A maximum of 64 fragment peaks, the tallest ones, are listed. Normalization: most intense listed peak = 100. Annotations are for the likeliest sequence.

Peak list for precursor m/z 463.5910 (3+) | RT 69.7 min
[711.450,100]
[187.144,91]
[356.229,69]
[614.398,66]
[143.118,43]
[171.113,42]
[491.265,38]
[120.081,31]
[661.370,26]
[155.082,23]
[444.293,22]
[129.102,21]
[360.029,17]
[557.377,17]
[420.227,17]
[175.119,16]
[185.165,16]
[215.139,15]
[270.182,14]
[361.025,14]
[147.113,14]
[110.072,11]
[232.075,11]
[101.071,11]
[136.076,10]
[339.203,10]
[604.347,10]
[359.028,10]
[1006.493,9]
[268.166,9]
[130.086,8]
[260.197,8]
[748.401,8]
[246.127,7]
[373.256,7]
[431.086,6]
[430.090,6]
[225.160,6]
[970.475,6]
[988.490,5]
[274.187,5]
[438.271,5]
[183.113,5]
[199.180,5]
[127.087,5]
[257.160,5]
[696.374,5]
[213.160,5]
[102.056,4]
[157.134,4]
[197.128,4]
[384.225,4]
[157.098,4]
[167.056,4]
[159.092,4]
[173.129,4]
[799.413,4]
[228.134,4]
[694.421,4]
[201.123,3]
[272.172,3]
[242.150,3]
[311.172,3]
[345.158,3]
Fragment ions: 147.113 -> y1, 260.197 -> y2, 420.227 -> y3, 491.265 -> y4, 604.347 -> y5, 661.370 -> y6, 748.401 -> y7, 1006.493 -> y11, 171.113 -> b2, 270.182 -> b3, 129.102 -> y1-H2O, 130.086 -> y1-NH3, 988.490 -> y11-H2O, 143.118 -> a2, 228.134 -> internal-IGG, 242.150 -> internal-GLA, 345.158 -> internal-LAC(cam)
Matches:
* VAVIGGGSSGLAC(cam)IK - 98%
Modifications: carbamidomethylation on C13; Monoisotopic mass: 1387.7493 Da; Precursor error: +1.3 ppm; Explained intensity: 28%; Backbone bonds with an ion: 10 of 14; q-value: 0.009; Observed mass: 1387.751 Da; Order taken from the database: V1-A2, G5-S8

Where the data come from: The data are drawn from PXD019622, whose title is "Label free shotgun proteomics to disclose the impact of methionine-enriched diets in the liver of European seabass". The specimen is from Dicentrarchus labrax. The sample: material: liver; time: 85 days of feeding. The digest was prepared with trypsin. Acquired on Q Exactive.